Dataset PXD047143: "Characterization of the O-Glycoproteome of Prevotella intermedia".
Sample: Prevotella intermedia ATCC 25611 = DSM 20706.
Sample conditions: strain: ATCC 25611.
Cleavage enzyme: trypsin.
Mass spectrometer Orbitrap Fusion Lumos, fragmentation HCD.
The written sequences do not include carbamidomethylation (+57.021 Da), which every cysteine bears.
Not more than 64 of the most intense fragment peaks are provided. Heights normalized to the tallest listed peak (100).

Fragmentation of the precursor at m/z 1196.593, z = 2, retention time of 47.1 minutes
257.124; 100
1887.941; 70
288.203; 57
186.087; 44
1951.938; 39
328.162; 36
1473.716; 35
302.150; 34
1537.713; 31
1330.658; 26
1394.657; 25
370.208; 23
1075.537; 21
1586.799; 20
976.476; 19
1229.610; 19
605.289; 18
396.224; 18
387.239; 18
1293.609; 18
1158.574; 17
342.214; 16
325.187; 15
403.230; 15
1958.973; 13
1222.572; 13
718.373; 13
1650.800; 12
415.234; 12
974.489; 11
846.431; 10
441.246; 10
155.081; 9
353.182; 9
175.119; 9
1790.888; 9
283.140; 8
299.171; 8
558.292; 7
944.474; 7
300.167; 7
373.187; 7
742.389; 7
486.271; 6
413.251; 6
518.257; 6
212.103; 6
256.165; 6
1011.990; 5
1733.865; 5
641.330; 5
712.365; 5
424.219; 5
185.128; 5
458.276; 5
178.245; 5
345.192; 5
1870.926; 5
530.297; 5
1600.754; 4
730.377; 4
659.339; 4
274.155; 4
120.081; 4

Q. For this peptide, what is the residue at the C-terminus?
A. R = arginine.

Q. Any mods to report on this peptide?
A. Yes, specifically methylation on E10 and oxidation on M13.

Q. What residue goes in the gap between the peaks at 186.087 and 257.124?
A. A residue mass of 71.037, that of alanine (A), matches the observed gap of 71.037.

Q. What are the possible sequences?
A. ANAIAPGFIE(me)TAM(ox)TQQLSDDIR 0.90

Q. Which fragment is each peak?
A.
immonium F 120.081
int. PG 155.081
y1 175.119
int. AI 185.128
b2 186.087
int. AIA 256.165
b3 257.124
y2 288.203
int. NAI 299.171
int. PGF 302.150
a4 342.214
b4-NH3 353.182
b4 370.208
int. APGF 373.187
y3 403.230
a5 413.251
int. PGFI 415.234
b5-NH3 424.219
b5 441.246
y4 518.257
int. PGFIE(me) 558.292
y5 605.289
int. PGFIE(me)T 659.339
y6 718.373
b8 742.389
y7 846.431
y17-CH4SO^2+ 944.474
y8 974.489
y17^2+ 976.476
y18^2+ 1011.990
y9 1075.537
y10-CH4SO 1158.574
y10 1222.572
y11-CH4SO 1229.610
y11 1293.609
y12-CH4SO 1330.658
y12 1394.657
y13-CH4SO 1473.716
y13 1537.713
y14-CH4SO 1586.799
y14 1650.800
y15-CH4SO 1733.865
y16-CH4SO 1790.888
y17-CH4SO 1887.941
y17 1951.938
y18-CH4SO 1958.973

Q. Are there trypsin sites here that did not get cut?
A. There are none.

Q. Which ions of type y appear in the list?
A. y1, y2, y3, y4, y5, y6, y7, y8, y9, y10, y11, y12, y13, y14, y17 and y18.

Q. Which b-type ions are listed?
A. b2, b3, b4, b5 and b8.

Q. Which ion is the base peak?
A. m/z 257.124 corresponds to b3, i.e. the first 3 residues (ANA), charge 1+.